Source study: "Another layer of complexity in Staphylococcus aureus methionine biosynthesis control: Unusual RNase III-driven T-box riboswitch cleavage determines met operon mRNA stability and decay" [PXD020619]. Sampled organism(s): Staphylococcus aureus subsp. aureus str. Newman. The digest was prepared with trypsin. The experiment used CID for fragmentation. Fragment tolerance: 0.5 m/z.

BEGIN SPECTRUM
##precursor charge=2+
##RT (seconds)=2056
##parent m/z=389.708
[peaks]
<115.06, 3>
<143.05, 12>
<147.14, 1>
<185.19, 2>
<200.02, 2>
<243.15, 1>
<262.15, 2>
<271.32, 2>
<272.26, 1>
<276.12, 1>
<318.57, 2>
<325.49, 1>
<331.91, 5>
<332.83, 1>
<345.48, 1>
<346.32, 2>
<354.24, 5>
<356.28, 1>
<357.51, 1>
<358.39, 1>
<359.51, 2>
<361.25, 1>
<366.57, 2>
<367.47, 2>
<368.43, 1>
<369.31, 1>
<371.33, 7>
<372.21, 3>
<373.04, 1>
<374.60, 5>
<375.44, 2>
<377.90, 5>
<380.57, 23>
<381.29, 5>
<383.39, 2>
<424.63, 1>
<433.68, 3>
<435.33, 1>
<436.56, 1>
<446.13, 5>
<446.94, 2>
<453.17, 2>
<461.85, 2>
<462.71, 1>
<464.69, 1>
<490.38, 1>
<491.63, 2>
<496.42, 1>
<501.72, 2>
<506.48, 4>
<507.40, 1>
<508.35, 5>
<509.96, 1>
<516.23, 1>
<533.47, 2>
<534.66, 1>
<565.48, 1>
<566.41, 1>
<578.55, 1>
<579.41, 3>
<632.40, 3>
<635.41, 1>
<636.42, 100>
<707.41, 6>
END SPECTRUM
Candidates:
#1 AAGADFVK (0.99)
Molecular formula: C35H55N9O11
Intensity explained: 59%
Protein: Deoxyribose-phosphate aldolase 1 (deoC1, P61108)
Order not shown by the fragments: D5-V7
Ion assignments:
508.35 y4
579.41 y5
636.42 y6
707.41 y7
354.24 y7^2
143.05 b2
632.40 b7
115.06 a2
380.57 prec-18^2